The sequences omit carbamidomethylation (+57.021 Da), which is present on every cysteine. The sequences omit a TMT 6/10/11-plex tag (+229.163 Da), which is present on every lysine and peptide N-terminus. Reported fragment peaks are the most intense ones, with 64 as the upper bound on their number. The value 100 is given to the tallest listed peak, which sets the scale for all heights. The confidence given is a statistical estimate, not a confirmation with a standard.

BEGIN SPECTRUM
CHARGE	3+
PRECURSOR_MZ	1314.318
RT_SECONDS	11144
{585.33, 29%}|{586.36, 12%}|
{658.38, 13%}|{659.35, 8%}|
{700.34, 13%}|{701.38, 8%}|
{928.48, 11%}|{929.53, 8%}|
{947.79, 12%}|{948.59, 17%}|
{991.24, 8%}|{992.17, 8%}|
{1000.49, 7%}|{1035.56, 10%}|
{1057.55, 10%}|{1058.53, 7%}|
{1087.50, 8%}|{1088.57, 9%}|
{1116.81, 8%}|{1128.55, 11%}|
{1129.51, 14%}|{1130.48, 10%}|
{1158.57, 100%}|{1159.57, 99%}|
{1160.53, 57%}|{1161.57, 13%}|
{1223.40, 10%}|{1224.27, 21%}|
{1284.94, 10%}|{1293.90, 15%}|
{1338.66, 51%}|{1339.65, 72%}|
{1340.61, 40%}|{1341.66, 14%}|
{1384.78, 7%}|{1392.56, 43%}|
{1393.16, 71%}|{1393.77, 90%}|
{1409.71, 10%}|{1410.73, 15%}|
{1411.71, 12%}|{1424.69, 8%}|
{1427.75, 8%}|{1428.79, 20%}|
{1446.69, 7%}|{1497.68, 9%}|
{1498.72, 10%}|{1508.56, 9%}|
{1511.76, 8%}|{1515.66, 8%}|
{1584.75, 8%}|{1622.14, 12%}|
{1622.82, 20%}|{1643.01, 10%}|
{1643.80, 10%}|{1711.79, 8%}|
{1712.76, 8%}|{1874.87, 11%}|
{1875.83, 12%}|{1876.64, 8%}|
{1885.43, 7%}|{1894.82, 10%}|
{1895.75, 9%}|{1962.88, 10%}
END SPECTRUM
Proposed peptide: AEPMPSASSAPPASSLYSSPVNSSAPLAEDIDPELAR (90%)
Modifications: only the fixed ones
Theoretical neutral mass: 3939.9251 Da
Cleavages seen: 14 of 36
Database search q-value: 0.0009
Species: Homo sapiens
Stretches of unproven order: A1-M4, P5-S8, P11-S18, P20-S23, P26-L27, D30-I31, P33-R37
Fragment matches: b10 at 1158.57, y12 at 1338.66, y27(2+) at 1392.56, y5 at 585.33, y6 at 700.34, b4 at 658.38, y5 iso1 at 586.36, y18(2+) at 947.79, y8 at 928.48, b36-H2O(2+) at 1874.87, y10 at 1128.55, b23(2+) at 1223.40, y13 at 1409.71, y9 at 1057.55, y8 iso1 at 929.53, y32-H2O(2+) at 1584.75, y19(2+) at 991.24, b9 at 1087.50, y28(2+) at 1427.75, y9 iso1 at 1058.53, b8 at 1000.49

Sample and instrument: The sample was obtained from Homo sapiens. Conditions of this sample: run type: fraction series; strain: Jurkat; material: cells; health: T-cell acute lymphoblastic leukemia cell line; time: 4 hours; tmt channels: vehicle (DMSO) x3, ALV1 1 µM, ALV2 1 µM; fraction: 5. The digesting enzyme was trypsin. Mass spectrometer Orbitrap Fusion Lumos, fragmentation CID. The fragment scans are low resolution (about ±0.5 m/z).